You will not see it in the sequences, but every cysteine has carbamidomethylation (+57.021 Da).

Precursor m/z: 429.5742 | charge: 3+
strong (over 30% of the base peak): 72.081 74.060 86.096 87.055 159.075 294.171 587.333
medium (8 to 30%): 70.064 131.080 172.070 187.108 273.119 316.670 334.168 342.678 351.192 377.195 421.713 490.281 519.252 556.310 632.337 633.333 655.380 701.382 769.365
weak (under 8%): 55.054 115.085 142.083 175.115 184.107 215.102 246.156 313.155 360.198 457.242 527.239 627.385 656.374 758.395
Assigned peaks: 519.252 -> y5; 632.337 -> y6 +I; 316.670 -> y6 2+; 457.242 -> b4; 556.310 -> b5 +V; 655.380 -> b6 +V; 627.385 -> a6; 72.081 -> imm V; 74.060 -> imm T; 86.096 -> imm L/I; 87.055 -> imm N
Candidate peptides:
* KVDNVVIGEGTR - good
Mods: none; Molecular formula: C54H95N17O19; Intensity explained: 39%; Bond coverage: 4 of 11; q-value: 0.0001; Source protein: Branched-chain-amino-acid aminotransferase (ilvE2, I3R1E3); Observed mass: 1285.701 Da; Order taken from the database: K1-N4, G8-R12
Likely co-fragmented peptide: TGNPLMAR (2+, m/z 430.23): 159.075 -> b2; 246.156 -> y2; 273.119 -> b3; 377.195 -> y3; 490.281 -> y4; 587.333 -> y5; 701.382 -> y6; 758.395 -> y7

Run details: organism=Haloferax mediterranei ATCC 33500. Peptides were produced with trypsin as the protease. Precursor fragmentation: CID.